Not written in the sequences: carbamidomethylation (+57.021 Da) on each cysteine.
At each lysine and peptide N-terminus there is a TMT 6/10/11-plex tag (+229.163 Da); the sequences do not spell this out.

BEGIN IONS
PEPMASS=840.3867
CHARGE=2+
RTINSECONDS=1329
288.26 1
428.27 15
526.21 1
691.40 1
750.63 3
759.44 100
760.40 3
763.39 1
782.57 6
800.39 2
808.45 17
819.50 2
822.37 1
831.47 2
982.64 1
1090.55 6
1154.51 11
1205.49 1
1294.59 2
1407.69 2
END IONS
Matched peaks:
mz,ion
288.26,y2+ +LR
526.21,y4+ +AS[Phospho]
691.40,b5+
819.50,b6+ +Q
982.64,b7+ +Y
1154.51,b9+ +GD
428.27,y4-H3PO4+
763.39,y7-H3PO4+
1205.49,y12-H3PO4+
1294.59,b11-H3PO4+
1407.69,b12-H3PO4+
831.47,precursor-H2O++
First choice: M[Oxidation]GSGIQYGDAS[Phospho]LR
Probability: 0.99
Also possible: none close
Modifications: oxidation on M1 and phosphorylation on S11 | Monoisotopic mass: 1678.7589 Da | Mass error: -0.0 ppm | Explained intensity: 23% | Cleavages seen: 5 of 12 | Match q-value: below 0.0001 | Precursor neutral mass: 1678.759 Da

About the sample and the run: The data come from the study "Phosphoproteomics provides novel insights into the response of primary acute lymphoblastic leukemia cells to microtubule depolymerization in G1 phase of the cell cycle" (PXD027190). The origin of the sample is Homo sapiens. Sample conditions: strain: ALL-5 primary acute lymphoblastic leukemia cells; material: cells (G1 phase, elutriated); health: acute lymphoblastic leukemia; medium: Iscove's Modified Dulbecco's Medium with supplements; extract: phosphopeptide enriched (TiO2 and Fe-NTA). Protein digestion was performed with trypsin. Acquisition instrument: Orbitrap Fusion Lumos. The fragment scans are low resolution (about ±0.5 m/z).